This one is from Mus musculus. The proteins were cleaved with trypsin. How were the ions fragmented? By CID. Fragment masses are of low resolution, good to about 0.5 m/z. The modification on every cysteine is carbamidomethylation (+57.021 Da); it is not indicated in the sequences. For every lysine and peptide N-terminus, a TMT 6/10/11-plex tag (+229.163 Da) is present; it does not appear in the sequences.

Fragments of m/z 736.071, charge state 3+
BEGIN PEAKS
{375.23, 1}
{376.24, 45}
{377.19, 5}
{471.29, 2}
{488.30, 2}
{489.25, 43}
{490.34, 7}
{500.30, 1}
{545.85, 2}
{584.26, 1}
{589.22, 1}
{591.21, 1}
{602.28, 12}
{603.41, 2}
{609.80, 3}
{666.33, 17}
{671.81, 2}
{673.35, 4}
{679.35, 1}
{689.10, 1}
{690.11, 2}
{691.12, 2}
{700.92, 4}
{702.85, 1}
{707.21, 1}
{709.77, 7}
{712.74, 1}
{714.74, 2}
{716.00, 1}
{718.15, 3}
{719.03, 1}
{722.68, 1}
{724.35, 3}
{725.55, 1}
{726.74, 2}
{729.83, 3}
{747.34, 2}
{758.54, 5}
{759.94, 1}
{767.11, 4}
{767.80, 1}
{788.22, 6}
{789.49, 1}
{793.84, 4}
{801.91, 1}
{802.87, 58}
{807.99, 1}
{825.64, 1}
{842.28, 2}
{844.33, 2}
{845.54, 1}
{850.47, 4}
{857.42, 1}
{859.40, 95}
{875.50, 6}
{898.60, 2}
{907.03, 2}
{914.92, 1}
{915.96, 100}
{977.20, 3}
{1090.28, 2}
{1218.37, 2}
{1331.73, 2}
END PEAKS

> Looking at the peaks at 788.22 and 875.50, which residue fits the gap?
The observed gap, 87.28, agrees with the residue mass of serine (S), 87.03.

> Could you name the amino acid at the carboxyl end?
Lysine (K)

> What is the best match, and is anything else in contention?
EDDPSGFLQISDALIK
Assignment confidence: secure

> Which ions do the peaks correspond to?
y1 (376.24), y2 (489.25), y3 (602.28), y4 (673.35), y5 (788.22), y6 (875.50), b7 (977.20), b8++ (545.85), b9 (1218.37), b9++ (609.80), b10 (1331.73), b10++ (666.33), b11++ (709.77), b13++ (802.87), b14++ (859.40), b15++ (915.96), y2-H2O (471.29), b11-H2O++ (700.92), b13-H2O++ (793.84), b14-H2O++ (850.47), b15-H2O++ (907.03), y1 isotope (377.19), y2 isotope (490.34), y3 isotope (603.41)

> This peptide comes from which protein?
Tripartite motif-containing protein 67 (Trim67, Q505D9), residues 437 to 452.

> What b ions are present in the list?
b7, b8, b9, b10, b11, b13, b14 and b15.

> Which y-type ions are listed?
y1, y2, y3, y4, y5 and y6.